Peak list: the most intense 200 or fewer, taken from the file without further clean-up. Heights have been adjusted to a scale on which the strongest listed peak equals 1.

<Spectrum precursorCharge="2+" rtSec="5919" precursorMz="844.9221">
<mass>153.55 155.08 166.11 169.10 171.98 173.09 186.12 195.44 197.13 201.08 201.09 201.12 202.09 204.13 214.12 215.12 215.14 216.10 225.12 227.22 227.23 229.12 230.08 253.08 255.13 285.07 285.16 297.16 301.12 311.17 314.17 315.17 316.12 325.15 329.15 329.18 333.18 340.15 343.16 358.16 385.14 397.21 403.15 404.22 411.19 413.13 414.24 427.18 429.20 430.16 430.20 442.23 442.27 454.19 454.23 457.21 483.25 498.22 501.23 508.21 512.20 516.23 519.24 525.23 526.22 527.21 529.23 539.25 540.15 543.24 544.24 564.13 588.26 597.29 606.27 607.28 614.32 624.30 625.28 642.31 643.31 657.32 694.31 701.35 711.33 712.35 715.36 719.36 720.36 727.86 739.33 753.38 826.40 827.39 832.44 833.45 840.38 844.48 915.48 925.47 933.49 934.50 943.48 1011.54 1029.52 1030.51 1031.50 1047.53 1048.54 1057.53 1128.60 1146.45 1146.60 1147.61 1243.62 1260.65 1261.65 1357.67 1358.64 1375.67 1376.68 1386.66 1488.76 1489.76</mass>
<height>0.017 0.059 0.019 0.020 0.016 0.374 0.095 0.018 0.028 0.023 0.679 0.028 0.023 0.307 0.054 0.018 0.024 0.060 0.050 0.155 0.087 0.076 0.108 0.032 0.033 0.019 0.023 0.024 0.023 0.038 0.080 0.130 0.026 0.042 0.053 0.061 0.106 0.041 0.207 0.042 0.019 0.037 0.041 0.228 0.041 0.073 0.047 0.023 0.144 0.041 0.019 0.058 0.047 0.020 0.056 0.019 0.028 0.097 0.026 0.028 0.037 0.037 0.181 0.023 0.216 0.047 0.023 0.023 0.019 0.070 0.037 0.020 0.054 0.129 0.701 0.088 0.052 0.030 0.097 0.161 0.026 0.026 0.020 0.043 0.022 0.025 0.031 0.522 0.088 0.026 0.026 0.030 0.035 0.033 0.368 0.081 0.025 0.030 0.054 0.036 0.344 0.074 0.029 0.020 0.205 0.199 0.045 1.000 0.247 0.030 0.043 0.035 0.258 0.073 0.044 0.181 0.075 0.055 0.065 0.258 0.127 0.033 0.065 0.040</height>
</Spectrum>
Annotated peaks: 204.13 y2 +GK; 333.18 y3 +E; 404.22 y4 +A; 519.24 y5 +D; 606.27 y6 +S; 719.36 y7 +L; 832.44 y8 +L; 933.49 y9 +T; 1047.53 y10 +N; 1146.60 y11 +V; 1260.65 y12 +N; 1375.67 y13 +D; 1488.76 y14 +L; 201.09 b2 +AE; 314.17 b3 +L; 429.20 b4 +D; 543.24 b5 +N; 642.31 b6 +V; 186.12 y2-H2O; 315.17 y3-H2O; 501.23 y5-H2O; 588.26 y6-H2O; 701.35 y7-H2O; 915.48 y9-H2O; 1029.52 y10-H2O; 1030.51 y10-NH3; 1128.60 y11-H2O; 1243.62 y12-NH3; 1357.67 y13-H2O; 1358.64 y13-NH3; 411.19 b4-H2O; 525.23 b5-H2O; 526.22 b5-NH3; 624.30 b6-H2O; 625.28 b6-NH3; 739.33 b7-NH3; 840.38 b8-NH3; 173.09 a2; 614.32 a6; 197.13 internal TL-H2O; 201.12 internal LS; 214.12 internal NV; 215.14 internal TL; 216.10 internal NT; 229.12 internal LD; 230.08 internal DN; 311.17 internal NTL-H2O; 316.12 internal DAE; 329.15 internal DNV; 329.18 internal NTL; 340.15 internal ELD-H2O; 343.16 internal LDN; 358.16 internal ELD; 403.15 internal SDAE; 442.23 internal LDNV; 442.27 internal NTLL; 202.09 b2+i; 215.12 internal NV+i; 430.20 b4+i; 607.28 y6+i; 643.31 b6+i; 720.36 y7+i; 833.45 y8+i; 934.50 y9+i; 1031.50 y10-NH3+i; 1048.54 y10+i; 1147.61 y11+i; 1261.65 y12+i; 1376.68 y13+i; 1489.76 y14+i
Candidate sequences:
* AELDNVNTLLSDAEGK 0.99
Intensity explained: 83% | Cleavages seen: 13 of 15 | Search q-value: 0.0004 | Protein match: Myosin-9 isoform X1 (myh9b, A0AC58J082) | Residues: 1283-1298 | Organism: Danio rerio | Peptide ends: one end was not made by the enzyme

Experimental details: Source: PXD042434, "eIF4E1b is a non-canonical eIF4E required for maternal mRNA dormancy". Source organism: Danio rerio. The sample was digested using trypsin. Fragmentation method: HCD.